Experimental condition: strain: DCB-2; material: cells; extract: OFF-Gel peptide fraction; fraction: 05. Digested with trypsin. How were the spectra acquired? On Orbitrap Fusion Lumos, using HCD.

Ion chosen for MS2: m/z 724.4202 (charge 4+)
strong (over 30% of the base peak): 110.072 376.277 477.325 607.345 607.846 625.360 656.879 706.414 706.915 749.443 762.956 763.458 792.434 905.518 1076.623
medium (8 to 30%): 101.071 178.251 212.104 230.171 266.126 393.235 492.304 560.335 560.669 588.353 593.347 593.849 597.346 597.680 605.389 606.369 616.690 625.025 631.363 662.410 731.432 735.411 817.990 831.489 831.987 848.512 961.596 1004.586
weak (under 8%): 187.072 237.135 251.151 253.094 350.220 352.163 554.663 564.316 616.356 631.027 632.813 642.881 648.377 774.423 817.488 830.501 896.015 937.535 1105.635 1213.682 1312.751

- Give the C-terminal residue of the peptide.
  K, that is, lysine.

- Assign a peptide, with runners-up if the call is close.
  [TMT6plex]-YVLGSVLDHVVLHQTVIGEETK[TMT6plex]
Confidence in the match: 99%

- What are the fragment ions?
  m/z 792.434: y5
m/z 110.072: H immonium
m/z 905.518: y6
m/z 1076.623: b8
m/z 706.915: b11 2+ iso1
m/z 607.846: b9 2+ iso1
m/z 706.414: b11 2+
m/z 477.325: y2
m/z 607.345: b9 2+
m/z 763.458: b12 2+ iso1
m/z 656.879: b10 2+
m/z 762.956: b12 2+
m/z 749.443: b5
m/z 376.277: y1
m/z 230.171: cleaved tag
m/z 606.369: y3
m/z 597.680: b14 3+ iso1
m/z 848.512: b6
m/z 492.304: b2
m/z 735.411: y4
m/z 662.410: b4
m/z 831.987: b13 2+ iso1
m/z 731.432: b5-H2O
m/z 597.346: b14 3+
m/z 961.596: b7
m/z 1004.586: y7
m/z 605.389: b3
m/z 831.489: b13 2+
m/z 631.363: b15 3+ iso1
m/z 588.353: y3-H2O
m/z 393.235: b1
m/z 101.071: Q immonium
m/z 266.126: HQ internal
m/z 774.423: y5-H2O
m/z 1105.635: y8
m/z 937.535: b15-NH3 2+
m/z 830.501: b6-H2O
m/z 554.663: b13 3+
m/z 1213.682: b9
m/z 253.094: DH internal
m/z 187.072: GE internal
m/z 251.151: LH internal
m/z 237.135: HV internal
m/z 350.220: VLH internal
m/z 631.027: b15 3+
m/z 352.163: DHV internal
m/z 1312.751: b10

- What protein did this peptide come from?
  tryptophan synthase (Dhaf_0861, B8FX38), residues 228 to 249.

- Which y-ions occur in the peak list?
  y1, y2, y3, y4, y5, y6, y7 and y8.